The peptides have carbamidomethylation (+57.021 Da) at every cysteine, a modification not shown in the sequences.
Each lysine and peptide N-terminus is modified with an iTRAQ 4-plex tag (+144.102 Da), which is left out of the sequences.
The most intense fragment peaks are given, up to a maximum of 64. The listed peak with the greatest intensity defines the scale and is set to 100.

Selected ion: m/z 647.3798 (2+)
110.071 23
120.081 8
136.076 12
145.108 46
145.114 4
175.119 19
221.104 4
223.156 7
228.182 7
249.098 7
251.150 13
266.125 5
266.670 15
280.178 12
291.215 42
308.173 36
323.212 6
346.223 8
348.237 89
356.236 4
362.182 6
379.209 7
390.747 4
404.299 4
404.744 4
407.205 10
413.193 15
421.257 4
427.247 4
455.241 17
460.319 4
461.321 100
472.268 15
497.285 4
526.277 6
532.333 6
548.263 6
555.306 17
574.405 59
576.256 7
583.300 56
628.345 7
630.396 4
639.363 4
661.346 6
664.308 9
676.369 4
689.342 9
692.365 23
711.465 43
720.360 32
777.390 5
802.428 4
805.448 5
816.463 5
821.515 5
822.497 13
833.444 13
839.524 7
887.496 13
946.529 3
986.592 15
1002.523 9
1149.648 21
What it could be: {"YFQHLLGK": "99%"}
Calculated monoisotopic mass: 1292.7485 Da | Explained intensity: 75% | Cleavages seen: 7 of 7 | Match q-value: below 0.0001
Annotation:
* 291.22 = y1
* 348.24 = y2
* 461.32 = y3
* 574.41 = y4
* 711.47 = y5
* 356.24 = y5^2
* 839.52 = y6
* 986.59 = y7
* 308.17 = b1
* 455.24 = b2
* 583.30 = b3
* 720.36 = b4
* 833.44 = b5
* 946.53 = b6
* 822.50 = y6-17
* 280.18 = a1
* 427.25 = a2
* 555.31 = a3
* 692.37 = a4
* 805.45 = a5
* 223.16 = internal HL-28
* 251.15 = internal HL
* 266.13 = internal QH
* 379.21 = internal QHL
* 413.19 = internal FQH
* 421.26 = internal HLLG
* 526.28 = internal FQHL
* 110.07 = immonium H
* 120.08 = immonium F
* 136.08 = immonium Y
* 145.11 = intact tag

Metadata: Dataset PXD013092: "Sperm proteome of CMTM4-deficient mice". This one is from Mus musculus. Conditions of this sample: material: sperm; itraq mix: Cmtm4 knockout and wild type. The protein sample was treated with trypsin for digestion. Spectrometer: Q Exactive.